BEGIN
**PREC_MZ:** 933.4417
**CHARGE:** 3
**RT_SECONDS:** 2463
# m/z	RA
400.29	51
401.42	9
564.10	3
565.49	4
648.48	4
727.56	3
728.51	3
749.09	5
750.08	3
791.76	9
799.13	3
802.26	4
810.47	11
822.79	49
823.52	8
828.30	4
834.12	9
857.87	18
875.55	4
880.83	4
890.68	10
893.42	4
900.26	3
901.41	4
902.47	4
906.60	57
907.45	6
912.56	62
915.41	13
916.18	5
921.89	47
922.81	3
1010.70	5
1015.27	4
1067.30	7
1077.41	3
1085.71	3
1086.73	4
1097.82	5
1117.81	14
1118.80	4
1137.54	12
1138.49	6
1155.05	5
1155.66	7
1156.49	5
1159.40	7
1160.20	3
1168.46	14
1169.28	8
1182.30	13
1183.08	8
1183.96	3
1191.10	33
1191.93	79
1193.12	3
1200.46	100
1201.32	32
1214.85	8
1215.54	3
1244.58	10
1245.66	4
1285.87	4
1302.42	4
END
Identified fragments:
400.29,y4+
728.51,y7+ +VND
749.09,y14++
822.79,y15++ +F
1067.30,y19++
1117.81,y20++ +T
1214.85,y22++ +GH
810.47,y22+++
834.12,y23+++ +A
1285.87,y24++ +A
857.87,y24+++
890.68,y25+++ +V
893.42,b9+
1155.66,b11+ +M(ox)D
901.41,b17++
1085.71,b20++ +IRV
1200.46,b22++ +ND
1137.54,b11-H2O+
1191.10,b22-H2O++
401.42,y4+ 13C
1156.49,b11+ 13C
Putative peptide: EVAAGHTNIM(ox)DFPSADEIRVNDPAGR 0.90
Calculated monoisotopic mass: 2797.3090 Da; Precursor mass error: -2.0 ppm; Share of listed intensity explained: 43%; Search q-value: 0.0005; Protein: Kinesin-like protein (Tb10.61.1750, Q388B7); Location: 503-528; Taxon: Trypanosoma brucei; Order not shown by the fragments: G5-H6, N8-I9, M10-D11, P13-E17, I18-R19, N21-D22, P23-R26

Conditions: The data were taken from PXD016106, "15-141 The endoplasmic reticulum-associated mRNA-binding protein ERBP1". Sample source (organism): Trypanosoma brucei. The study characterises the Trypanosoma brucei ER-associated mRNA-binding protein ERBP1. Proteins co-purifying with TAP-tagged ERBP1 from bloodstream-form cells were identified by LC-MS in three independent experiments, with TAP-GFP cell lines as control. Sample conditions: material: bloodstream-form cells, affinity-purified protein complexes; extract: tandem affinity purification eluate. Digestion protease: trypsin. Tandem mass spectra were obtained on LTQ Orbitrap by means of CID fragmentation. MS2 resolution: low (0.5 m/z tolerance).